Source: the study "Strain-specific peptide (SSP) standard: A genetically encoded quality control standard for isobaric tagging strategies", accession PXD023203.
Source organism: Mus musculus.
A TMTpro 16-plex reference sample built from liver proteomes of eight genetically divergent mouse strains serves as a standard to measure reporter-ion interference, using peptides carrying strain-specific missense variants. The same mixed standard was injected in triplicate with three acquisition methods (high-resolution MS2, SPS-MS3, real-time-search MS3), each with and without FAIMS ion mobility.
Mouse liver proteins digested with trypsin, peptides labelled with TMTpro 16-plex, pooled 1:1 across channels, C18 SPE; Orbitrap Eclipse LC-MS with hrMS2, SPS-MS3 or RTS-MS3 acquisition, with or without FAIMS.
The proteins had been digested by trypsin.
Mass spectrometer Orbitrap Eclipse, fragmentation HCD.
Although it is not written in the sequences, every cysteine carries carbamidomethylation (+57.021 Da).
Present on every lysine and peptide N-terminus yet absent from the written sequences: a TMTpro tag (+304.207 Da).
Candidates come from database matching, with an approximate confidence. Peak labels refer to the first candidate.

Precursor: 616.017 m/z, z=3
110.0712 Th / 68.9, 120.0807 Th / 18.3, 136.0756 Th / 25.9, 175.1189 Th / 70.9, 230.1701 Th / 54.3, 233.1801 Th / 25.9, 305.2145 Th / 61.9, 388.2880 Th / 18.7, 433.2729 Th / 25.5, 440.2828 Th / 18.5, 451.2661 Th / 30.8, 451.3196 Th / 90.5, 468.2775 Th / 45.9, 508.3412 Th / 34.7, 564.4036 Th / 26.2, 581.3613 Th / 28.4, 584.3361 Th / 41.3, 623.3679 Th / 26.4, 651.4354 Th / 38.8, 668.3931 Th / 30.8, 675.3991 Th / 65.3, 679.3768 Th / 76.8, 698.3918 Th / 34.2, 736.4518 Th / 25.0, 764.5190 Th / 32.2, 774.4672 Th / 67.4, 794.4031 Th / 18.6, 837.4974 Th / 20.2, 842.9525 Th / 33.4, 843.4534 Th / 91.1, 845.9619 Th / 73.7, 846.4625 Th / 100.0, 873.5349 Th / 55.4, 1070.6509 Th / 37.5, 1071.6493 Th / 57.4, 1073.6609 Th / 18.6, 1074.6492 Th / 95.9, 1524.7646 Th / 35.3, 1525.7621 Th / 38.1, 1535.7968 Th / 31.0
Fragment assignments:
ion	m/z
y1 +R	175.1189
y3 +LY	451.2661
y5 +VE	679.3768
y6 +D	794.4031
b4²⁺	584.3361
b6²⁺ +VE	698.3918
imm. Y	136.0756
cleaved tag	305.2145
Possible peptides: {"WKEDVELYR": "high, 99%"}
Elemental formula: C73[13C]14H134N16[15N]4O23 | Monoisotopic mass: 1845.0282 Da | Share of listed intensity explained: 20% | Cleavages seen: 4 of 8 | Species: Mus musculus | Order not shown by the fragments: W1-E3, V5-E6, L7-Y8